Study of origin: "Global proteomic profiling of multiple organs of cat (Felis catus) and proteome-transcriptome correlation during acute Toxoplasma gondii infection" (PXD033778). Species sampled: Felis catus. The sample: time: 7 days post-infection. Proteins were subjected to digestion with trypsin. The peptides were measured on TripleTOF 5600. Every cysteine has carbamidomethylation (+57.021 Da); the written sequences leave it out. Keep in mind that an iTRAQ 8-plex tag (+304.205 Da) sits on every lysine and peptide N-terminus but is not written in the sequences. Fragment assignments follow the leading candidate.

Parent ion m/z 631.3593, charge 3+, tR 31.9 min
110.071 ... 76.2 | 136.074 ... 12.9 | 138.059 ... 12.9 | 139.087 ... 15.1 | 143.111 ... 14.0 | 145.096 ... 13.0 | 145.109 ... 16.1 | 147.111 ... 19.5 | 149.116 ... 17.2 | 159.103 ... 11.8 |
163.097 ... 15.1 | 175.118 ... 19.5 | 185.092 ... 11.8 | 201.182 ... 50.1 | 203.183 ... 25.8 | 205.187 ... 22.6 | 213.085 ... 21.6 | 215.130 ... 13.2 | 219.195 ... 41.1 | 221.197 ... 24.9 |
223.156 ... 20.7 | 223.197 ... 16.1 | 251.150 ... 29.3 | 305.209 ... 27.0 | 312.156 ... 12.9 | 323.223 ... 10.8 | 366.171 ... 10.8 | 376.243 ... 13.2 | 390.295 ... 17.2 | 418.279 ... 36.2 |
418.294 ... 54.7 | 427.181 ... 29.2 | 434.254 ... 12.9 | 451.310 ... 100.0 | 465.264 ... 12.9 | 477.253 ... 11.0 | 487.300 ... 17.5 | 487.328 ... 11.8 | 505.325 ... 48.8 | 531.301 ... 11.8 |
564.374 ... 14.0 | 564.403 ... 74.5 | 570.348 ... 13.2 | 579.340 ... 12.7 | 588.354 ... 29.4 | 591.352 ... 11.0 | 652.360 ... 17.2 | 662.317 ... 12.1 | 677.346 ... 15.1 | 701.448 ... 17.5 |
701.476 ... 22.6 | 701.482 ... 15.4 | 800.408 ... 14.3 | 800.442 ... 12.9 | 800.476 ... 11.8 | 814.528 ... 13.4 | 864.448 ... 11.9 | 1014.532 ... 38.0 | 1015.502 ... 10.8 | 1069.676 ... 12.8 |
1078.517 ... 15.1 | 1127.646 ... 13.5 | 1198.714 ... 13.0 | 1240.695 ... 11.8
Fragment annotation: y(1) +K = 451.310; y(2) +L = 564.403; y(3) +H = 701.448; y(4) +L = 814.528; y(8) = 1240.695; b(1) +I = 418.294; b(2) +S = 505.325; b(3) +M[+15.9949] = 652.360; b(5) +PD = 864.448; b(7) +VD = 1078.517; b(5)-CH4SO = 800.442; b(7)-CH4SO = 1014.532; a(1) = 390.295; internal PDV = 312.156; internal PDVD = 427.181; H immonium = 110.071; tag ion = 305.209
Candidate: ISM[+15.9949]PDVDLHLK, toss-up; or LSM[+15.9949]PDVDLHLK, toss-up
Precursor neutral mass: 1891.056 Da